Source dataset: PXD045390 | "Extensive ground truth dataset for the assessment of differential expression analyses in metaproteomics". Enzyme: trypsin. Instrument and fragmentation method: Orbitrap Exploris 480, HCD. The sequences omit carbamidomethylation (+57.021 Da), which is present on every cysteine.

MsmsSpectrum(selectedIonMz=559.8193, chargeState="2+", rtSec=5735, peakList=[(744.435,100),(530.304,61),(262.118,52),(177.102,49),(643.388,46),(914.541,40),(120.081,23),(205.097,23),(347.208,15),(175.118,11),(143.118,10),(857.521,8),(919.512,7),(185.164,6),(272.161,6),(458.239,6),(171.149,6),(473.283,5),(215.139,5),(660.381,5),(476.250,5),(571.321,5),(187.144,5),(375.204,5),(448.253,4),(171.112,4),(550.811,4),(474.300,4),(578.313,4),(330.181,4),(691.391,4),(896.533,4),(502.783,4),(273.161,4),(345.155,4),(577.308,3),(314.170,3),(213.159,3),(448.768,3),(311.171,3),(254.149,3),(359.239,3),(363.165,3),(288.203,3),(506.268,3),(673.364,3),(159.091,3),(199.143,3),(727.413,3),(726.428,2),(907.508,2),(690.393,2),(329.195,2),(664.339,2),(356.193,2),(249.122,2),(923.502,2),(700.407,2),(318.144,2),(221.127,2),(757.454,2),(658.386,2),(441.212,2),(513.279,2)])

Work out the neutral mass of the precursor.
1117.624 Da, found by subtracting 1.00728 from the m/z and multiplying the difference by 2.

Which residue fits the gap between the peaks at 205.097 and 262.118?
The gap comes to 57.021. The residue that fits is glycine (G), residue mass 57.021.

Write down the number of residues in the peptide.
Length: 11 residues.

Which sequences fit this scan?
GFGLTLGNALR (almost certain, 99%)

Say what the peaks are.
120.081 [imm. F] | 143.118 [int GL-CO] | 171.112 [int GL] | 175.118 [y1] | 177.102 [a2] | 187.144 [int LT-CO] | 205.097 [b2] | 215.139 [int LT] | 254.149 [int GLT-H2O] | 262.118 [b3] | 272.161 [int GLT] | 288.203 [y2] | 347.208 [a4] | 356.193 [int LGNA] | 359.239 [y3] | 375.204 [b4] | 448.253 [a5] | 448.768 [y9-H2O^2] | 458.239 [b5-H2O] | 473.283 [y4] | 476.250 [b5] | 513.279 [y5-NH3] | 530.304 [y5] | 550.811 [precursor-H2O^2] | 571.321 [b6-H2O] | 643.388 [y6] | 726.428 [y7-H2O] | 727.413 [y7-NH3] | 744.435 [y7] | 857.521 [y8] | 896.533 [y9-H2O] | 914.541 [y9]

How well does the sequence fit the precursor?
Against the calculated m/z of 559.8195, the error is -0.3 ppm.